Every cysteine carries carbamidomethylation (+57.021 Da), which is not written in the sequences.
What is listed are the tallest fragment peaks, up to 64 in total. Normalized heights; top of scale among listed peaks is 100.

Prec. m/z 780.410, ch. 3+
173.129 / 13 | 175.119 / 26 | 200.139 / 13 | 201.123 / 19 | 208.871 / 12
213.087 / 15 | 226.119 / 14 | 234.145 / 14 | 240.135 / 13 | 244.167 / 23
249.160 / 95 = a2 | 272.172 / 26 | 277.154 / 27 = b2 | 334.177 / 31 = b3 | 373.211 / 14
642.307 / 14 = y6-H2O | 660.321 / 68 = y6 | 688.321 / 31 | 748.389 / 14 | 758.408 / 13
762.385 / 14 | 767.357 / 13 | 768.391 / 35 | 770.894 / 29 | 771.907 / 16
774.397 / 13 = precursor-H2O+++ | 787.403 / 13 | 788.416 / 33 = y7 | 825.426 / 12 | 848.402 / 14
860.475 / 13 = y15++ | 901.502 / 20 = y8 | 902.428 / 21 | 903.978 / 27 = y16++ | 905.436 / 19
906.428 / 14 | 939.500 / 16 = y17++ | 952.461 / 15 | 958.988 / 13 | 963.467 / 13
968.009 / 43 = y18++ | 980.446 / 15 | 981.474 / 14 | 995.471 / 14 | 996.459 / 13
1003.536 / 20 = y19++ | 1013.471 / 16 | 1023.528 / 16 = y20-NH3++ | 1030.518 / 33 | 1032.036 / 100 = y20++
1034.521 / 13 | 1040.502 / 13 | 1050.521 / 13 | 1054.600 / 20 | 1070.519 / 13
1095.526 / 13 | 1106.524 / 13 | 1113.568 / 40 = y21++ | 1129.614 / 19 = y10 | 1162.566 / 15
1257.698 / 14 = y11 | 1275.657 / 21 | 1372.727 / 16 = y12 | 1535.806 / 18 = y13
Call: IYGAGASALYDKVEIKPSDVDK
Est. probability: 99%
Formula: C105H167N25O35 | Monoisotopic mass: 2338.2056 Da | Explained intensity: 46% | Observed mass: 2338.208 Da | Order not shown by the fragments: A8-L9, V13-E14, P17-K22

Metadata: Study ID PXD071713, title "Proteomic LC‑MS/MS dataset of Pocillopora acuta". The origin of the sample is Pocillopora acuta. The sample: material: whole larvae (pool of 10); time: planula larva. The protein sample was treated with trypsin for digestion. Precursors were fragmented using HCD; instrument: Q Exactive HF.